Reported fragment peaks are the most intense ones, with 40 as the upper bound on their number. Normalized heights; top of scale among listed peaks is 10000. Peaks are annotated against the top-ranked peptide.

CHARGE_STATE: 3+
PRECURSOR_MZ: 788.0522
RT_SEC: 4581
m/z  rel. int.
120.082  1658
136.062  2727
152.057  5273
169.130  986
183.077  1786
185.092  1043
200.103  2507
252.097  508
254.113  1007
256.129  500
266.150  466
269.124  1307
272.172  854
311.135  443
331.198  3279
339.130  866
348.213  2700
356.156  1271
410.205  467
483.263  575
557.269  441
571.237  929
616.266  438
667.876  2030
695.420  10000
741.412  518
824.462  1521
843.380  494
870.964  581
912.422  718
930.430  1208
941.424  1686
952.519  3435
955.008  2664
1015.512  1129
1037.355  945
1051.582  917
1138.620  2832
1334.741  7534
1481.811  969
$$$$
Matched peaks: {"272.172": "y2", "695.420": "y6", "348.213": "y6^2", "824.462": "y7", "952.519": "y8", "1051.582": "y9", "1138.620": "y10", "1334.741": "y12", "667.876": "y12^2", "1481.811": "y13", "741.412": "y13^2", "870.964": "y16^2", "955.008": "y18^2", "200.103": "b2", "183.077": "b2-17", "269.124": "b3-18", "356.156": "b4-98", "930.430": "b10-98", "256.129": "int PAS", "120.082": "immonium F"}
Best hit: AQSS[Phospho]PASATFPVSVQEPPTKPR
ID confidence: medium, 65%
Could also be: AQS[Phospho]SPASATFPVSVQEPPTKPR [very low, 35%]
Localization is not certain.
Neutral mass: 2361.135 Da

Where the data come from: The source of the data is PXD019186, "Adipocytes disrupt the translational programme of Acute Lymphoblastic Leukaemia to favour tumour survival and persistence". The sample comes from Homo sapiens. The protein sample was treated with trypsin for digestion. Acquired on Q Exactive.